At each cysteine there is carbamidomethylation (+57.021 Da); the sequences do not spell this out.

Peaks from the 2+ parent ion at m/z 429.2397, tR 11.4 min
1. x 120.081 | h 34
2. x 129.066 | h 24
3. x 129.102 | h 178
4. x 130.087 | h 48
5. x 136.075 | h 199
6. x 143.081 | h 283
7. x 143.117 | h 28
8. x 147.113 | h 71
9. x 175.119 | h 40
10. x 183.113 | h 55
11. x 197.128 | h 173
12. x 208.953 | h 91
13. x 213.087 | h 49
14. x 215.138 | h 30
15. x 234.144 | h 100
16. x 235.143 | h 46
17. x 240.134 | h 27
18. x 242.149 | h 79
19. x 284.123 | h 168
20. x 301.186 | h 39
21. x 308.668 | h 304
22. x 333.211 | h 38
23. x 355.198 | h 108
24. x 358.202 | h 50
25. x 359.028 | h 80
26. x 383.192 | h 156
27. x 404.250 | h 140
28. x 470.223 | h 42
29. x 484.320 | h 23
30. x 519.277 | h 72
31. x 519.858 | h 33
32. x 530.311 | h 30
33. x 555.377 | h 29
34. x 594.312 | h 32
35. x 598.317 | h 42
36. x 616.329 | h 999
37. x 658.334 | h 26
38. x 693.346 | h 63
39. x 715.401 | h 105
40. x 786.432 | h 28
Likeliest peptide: AAVPDAVSK
Confidence: 99%
Modifications: none | Calculated monoisotopic mass: 856.4654 Da | Precursor error: -0.7 ppm | Share of listed intensity explained: 75% | Neutral mass: 856.465 Da | Order not shown by the fragments: none
Peak identities: y1-H2O (129.102); y1-NH3 (130.087); b2 (143.081); y1 (147.113); int. VP (197.128); int. PD (213.087); y2 (234.144); b3 (242.149); int. PDA (284.123); y6++ (308.668); y3 (333.211); y7++ (358.202); int. AVPD (383.192); y4 (404.250); int. PDAVS (470.223); y5 (519.277); y6-H2O (598.317); y6 (616.329); y7 (715.401); y8 (786.432)

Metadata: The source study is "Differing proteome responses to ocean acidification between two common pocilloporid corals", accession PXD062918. The sample was prepared from Stylophora pistillata. The sample: material: whole body tissue; treatment: seawater pCO2 ~940 ppm; time: 62 days; medium: seawater at 28 C; method: Q Exactive HF, label-free. The peptides come from proteins digested with trypsin. Fragmentation was carried out by HCD.